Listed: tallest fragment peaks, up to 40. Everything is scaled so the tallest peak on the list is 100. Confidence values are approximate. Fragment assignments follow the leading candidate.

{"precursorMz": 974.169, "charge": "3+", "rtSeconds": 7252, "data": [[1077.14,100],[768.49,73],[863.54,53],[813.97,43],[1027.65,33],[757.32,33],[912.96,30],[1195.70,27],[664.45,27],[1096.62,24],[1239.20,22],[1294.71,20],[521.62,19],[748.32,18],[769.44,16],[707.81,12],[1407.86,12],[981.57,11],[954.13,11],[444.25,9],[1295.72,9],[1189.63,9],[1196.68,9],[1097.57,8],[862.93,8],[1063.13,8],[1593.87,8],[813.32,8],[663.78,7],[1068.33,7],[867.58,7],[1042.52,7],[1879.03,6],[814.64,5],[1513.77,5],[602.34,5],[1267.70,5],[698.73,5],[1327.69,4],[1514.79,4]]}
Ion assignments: 444.25 (y4), 768.49 (y7 +PQV), 867.58 (y8 +V), 981.57 (y9 +N), 1096.62 (y10 +D), 1195.70 (y11 +V), 1294.71 (y12 +V), 1407.86 (y13 +I), 1593.87 (y15 +SV), 1879.03 (y18 +GID), 1042.52 (b7), 1327.69 (b10 +GID), 664.45 (b10^2+), 707.81 (b11^2+ +S), 1513.77 (b12 +V), 757.32 (b12^2+), 813.97 (b13^2+ +I), 863.54 (b14^2+ +V), 912.96 (b15^2+ +V), 1027.65 (b17^2+ +DN), 1077.14 (b18^2+ +V), 1189.63 (b20^2+ +PQ), 1239.20 (b21^2+ +V), 1267.70 (b22^2+ +G), 748.32 (b12-H2O^2+), 1068.33 (b18-H2O^2+), 769.44 (y7 isotope), 1196.68 (y11 isotope), 1295.72 (y12 isotope), 1514.79 (b12 isotope)
Proposed sequence: [+229.1629]-DRPQ[+0.9840]EADGIDSVIVVDNVPQVGPDR
Posterior probability: 0.90
Modifications: a TMT 6/10/11-plex tag on the N-terminus and deamidation on Q4
Share of listed intensity explained: 88%
Cleavages seen: 13 of 24
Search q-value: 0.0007
Precursor neutral mass: 2919.485 Da

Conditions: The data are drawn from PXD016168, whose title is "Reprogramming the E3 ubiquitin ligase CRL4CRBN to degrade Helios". Sample organism: Homo sapiens. Conditions of this sample: run type: fraction series; strain: Jurkat; material: cells; health: T-cell acute lymphoblastic leukemia cell line; time: 4 hours; tmt channels: vehicle (DMSO) x3, ALV1 1 µM, ALV2 1 µM; fraction: 10. Protein cleavage by trypsin. MS/MS on Orbitrap Fusion Lumos, fragmentation by CID. Fragments were measured at unit resolution, so match them within 0.5 m/z.